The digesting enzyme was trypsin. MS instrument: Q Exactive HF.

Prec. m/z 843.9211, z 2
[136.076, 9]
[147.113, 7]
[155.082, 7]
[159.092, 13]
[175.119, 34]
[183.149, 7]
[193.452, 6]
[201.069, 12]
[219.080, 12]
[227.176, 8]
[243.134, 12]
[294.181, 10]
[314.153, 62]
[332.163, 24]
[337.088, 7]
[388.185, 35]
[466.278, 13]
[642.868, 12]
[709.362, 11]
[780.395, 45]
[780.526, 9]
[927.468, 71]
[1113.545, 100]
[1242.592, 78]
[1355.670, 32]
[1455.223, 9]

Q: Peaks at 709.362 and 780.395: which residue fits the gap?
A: Gap of 71.033 observed, consistent with residue mass 71.037 for alanine (A).

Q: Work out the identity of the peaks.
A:
136.076	immonium Y
159.092	immonium W
175.119	y1
201.069	b2-18
219.080	b2
227.176	int(LL)
243.134	int(LE)
314.153	b3-18
332.163	b3
466.278	y3
709.362	y5
780.395	y6
927.468	y7
1113.545	y8
1242.592	y9
1355.670	y10

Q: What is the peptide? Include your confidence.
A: MSLLEWFANEYKR, near certain

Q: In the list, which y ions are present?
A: y1, y3, y5, y6, y7, y8, y9 and y10.